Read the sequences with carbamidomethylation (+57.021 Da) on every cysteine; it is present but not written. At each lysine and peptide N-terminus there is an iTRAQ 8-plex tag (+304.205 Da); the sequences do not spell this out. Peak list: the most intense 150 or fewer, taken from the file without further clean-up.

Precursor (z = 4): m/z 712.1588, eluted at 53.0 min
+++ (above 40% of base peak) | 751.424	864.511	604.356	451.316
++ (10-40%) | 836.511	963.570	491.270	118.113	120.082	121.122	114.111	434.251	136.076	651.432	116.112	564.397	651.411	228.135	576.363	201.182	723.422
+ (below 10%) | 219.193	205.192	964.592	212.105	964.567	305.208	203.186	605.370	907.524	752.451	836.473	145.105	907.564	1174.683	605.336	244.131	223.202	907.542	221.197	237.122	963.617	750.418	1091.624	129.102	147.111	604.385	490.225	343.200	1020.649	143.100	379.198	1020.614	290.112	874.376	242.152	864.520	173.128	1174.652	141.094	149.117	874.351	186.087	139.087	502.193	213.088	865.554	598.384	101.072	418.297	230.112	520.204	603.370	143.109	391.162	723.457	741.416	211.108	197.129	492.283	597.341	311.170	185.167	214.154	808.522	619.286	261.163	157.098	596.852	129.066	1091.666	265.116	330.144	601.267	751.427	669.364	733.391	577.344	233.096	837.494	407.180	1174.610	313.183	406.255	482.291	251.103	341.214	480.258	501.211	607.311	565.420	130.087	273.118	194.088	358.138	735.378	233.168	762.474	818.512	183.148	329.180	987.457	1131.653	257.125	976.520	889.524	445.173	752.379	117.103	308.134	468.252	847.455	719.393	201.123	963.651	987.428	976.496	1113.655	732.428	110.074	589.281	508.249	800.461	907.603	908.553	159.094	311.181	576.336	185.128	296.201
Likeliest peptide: EGLFLVQTYSGVVQLAGQSLK
How sure: high
Modifications: only the fixed ones
Precursor error: -5.3 ppm
Matched intensity: 61%
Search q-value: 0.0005
From protein: Cadherin 17 (CDH17, A0ABI7Z8Y2)
Location: 419-439
Protein's organism: Felis catus
Residues the ladder does not order: T8-Q14, G17-Q18
Ion assignments: 751.424 b(4), 864.511 b(5), 604.356 b(3), 451.316 y(1), 836.511 y(5), 963.570 b(6), 491.270 b(2), 118.113 reporter ion, 121.122 reporter ion, 114.111 reporter ion, 434.251 b(1), 136.076 imm(Y), 651.432 y(3), 116.112 reporter ion, 564.397 y(2), 228.135 int. VQ, 576.363 a(3), 964.567 b(6) iso1, 305.208 cleaved tag, 1174.683 b(8)-H2O, 907.542 y(6), 237.122 int. TY-CO, 1091.624 b(7), 1020.649 y(7), 173.128 int. SL-CO, 186.087 int. GQ, 230.112 int. QT, 311.170 int. VQT-H2O, 129.066 int. AG, 265.116 int. TY, 313.183 int. QLA, 406.255 a(1), 251.103 int. YS, 341.214 int. LVQ, 273.118 int. GQS, 762.474 y(4)-NH3, 818.512 y(5)-H2O, 329.180 int. VQT, 1131.653 y(8)-NH3, 257.125 int. AGQ, 889.524 y(6)-H2O, 117.103 reporter ion, 201.123 int. SL, 908.553 y(6) iso1, 185.128 int. LA

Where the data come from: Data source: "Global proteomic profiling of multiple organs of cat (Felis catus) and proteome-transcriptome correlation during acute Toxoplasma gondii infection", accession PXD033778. The sample material stems from Felis catus. Recorded for this sample: time: 7 days post-infection. The digesting enzyme was trypsin. Data acquired on TripleTOF 5600.